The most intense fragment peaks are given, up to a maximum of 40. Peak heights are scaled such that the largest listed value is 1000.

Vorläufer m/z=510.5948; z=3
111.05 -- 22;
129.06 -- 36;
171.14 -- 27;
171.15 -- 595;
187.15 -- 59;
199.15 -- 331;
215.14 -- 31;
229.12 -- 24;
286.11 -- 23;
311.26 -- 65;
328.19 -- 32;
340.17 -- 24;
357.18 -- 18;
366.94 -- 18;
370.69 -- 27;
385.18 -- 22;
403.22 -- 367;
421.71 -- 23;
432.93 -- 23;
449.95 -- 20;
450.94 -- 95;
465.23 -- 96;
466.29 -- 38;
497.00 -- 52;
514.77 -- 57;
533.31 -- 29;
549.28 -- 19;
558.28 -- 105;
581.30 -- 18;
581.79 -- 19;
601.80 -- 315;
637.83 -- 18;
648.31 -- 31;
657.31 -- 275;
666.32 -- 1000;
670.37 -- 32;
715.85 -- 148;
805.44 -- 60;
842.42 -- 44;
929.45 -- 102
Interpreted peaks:
mz,ion
533.31,y5
670.37,y6 +H
842.42,y8 +GD
421.71,y8^2
929.45,y9 +S
465.23,y9^2
514.77,y10^2 +V
558.28,y11^2 +S
601.80,y12^2 +S
666.32,y13^2 +E
715.85,y14^2 +V
199.15,b2 +VV
328.19,b3 +E
549.28,y11-H2O^2
657.31,y13-H2O^2
171.15,a2
187.15,internal TL-CO
215.14,internal TL
229.12,internal VE
Best match: VVESSVSGDHSGTLR
Confidence: 99%
Mods: none
Precursor error: +9.4 ppm
Share of listed intensity explained: 76%
Bond coverage: 9 of 14
Protein's organism: Homo sapiens
Measured neutral mass: 1528.763 Da
Residues whose order the peaks leave open: G8-D9, S11-R15

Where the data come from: Organism: Homo sapiens. MS/MS fragmentation: HCD.